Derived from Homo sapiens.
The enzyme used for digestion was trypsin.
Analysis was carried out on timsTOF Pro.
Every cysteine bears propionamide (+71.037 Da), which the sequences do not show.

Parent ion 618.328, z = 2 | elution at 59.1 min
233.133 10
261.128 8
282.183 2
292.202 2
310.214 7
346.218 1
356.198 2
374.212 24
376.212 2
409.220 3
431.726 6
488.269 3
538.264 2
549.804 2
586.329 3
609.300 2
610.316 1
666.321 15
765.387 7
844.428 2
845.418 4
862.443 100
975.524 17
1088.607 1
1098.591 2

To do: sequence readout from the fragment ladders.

Converting the precursor at m/z 618.328 (2+) to neutral mass gives 1234.641 Da.

Beginning at water plus a proton (19.018), read the y ions from the C-terminus:
y 409.220: +390.202 = a gap, not read here
y 538.264: +129.044 = E
y 609.300: +71.036 = A
y 666.321: +57.021 = G
y 765.387: +99.066 = V
y 862.443: +97.056 = P
y 975.524: +113.081 = L/I
y 1088.607: +113.083 = L/I
Gap from the last y ion to MH+: 147.04 = M(+15.99)

Take a proton (1.007) as the start and read the b series from the N-terminus:
b2 261.128: +260.121 = a mass that would fit L/I + M(+15.99), or P + Y
b3 374.212: +113.084 = L/I

Putting the steps together: M[+15.9949]LLPVGAE(390.202 Da). This is not a full sequence. Each L may be isoleucine.

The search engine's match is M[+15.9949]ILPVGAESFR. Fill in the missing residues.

SFR weighs 390.202, for the gap of 390.202.
Calculated mass 1234.638 Da; observed 1234.641 Da.

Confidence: almost certain
Marked peaks:
233.133 → a2
261.128 → b2
310.214 → b3-CH4SO
346.218 → a3
356.198 → b3-H2O
374.212 → b3
409.220 → y3
431.726 → y8(2+)
488.269 → y9(2+)
538.264 → y4
586.329 → prec-CH4SO(2+)
609.300 → y5
666.321 → y6
765.387 → y7
844.428 → y8-H2O
845.418 → y8-NH3
862.443 → y8
975.524 → y9
1088.607 → y10